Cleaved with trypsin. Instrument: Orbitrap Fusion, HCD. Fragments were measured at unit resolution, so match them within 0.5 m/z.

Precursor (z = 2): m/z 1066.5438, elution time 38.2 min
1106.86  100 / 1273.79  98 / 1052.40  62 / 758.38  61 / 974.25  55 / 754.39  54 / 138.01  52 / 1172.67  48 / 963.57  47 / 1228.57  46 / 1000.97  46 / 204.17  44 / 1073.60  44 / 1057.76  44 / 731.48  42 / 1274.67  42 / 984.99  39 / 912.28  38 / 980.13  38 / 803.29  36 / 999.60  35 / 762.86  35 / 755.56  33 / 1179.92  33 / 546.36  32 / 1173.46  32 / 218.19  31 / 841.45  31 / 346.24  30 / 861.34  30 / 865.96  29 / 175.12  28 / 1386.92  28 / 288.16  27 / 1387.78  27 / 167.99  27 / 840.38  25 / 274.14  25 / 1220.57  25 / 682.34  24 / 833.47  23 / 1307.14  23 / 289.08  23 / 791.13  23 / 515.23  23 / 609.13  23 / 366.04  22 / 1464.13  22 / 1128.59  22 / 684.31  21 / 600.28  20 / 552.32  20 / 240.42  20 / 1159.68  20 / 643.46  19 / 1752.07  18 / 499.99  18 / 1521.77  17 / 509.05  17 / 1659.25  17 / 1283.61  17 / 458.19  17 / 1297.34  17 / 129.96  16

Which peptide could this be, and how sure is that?
SNSLSEQLTVNSNPDTVKAK [confident]

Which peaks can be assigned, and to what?
y2+ 218.19; y3+ 346.24; y5+ 546.36; y7+ 758.38; y10+ 1073.60; y11+ 1172.67; y12+ 1273.79; y13+ 1386.92; y16++ 865.96; y6-H2O+ 643.46; b6-H2O+ 600.28; b8-H2O+ 841.45; precursor-H2O++ 1057.76; y12+ M+1 1274.67; y13+ M+1 1387.78

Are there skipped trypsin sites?
Total missed: 1 (after K18).